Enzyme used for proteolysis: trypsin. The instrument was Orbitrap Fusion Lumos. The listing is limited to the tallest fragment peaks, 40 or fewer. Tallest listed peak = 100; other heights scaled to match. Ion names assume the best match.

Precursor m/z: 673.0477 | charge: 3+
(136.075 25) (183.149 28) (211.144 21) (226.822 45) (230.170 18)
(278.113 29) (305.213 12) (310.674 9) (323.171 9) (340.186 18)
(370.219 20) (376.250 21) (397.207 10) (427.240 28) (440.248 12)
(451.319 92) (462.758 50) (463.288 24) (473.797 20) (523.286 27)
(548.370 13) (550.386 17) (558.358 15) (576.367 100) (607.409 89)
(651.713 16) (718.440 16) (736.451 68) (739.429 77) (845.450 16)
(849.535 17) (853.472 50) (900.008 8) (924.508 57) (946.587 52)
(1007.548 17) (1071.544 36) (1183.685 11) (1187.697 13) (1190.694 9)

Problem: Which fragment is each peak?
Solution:
y1 +K[+304.2071]	451.319
y2 +V	550.386
y3 +G	607.409
y4 +E	736.451
y5 +L	849.535
y6 +P	946.587
y6²⁺	473.797
b1 +[+304.2071]-A	376.250
b2 +S	463.288
b3 +I	576.367
b4 +Y	739.429
b5 +N	853.472
b6 +A	924.508
b7 +M[+15.9949]	1071.544
y4-H2O	718.440
b3-H2O	558.358
b7-CH4SO	1007.548
a3	548.370
precursor-CH4SO³⁺	651.713
internal PL-CO	183.149
internal PL	211.144
internal YN	278.113
internal PLE	340.186
internal PLEG	397.207
Imm-Y	136.075
cleaved tag	305.213

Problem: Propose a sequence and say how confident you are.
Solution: [+304.2071]-ASIYNAM[+15.9949]PLEGVK[+304.2071]
ID confidence: 99%

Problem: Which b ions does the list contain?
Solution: b1, b2, b3, b4, b5, b6 and b7.

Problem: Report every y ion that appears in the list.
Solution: y1, y2, y3, y4, y5 and y6.

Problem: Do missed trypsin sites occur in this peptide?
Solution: Missed cleavages: none.

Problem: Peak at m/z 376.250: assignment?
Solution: m/z 376.250 is b1: the first residue (A), charge 1+.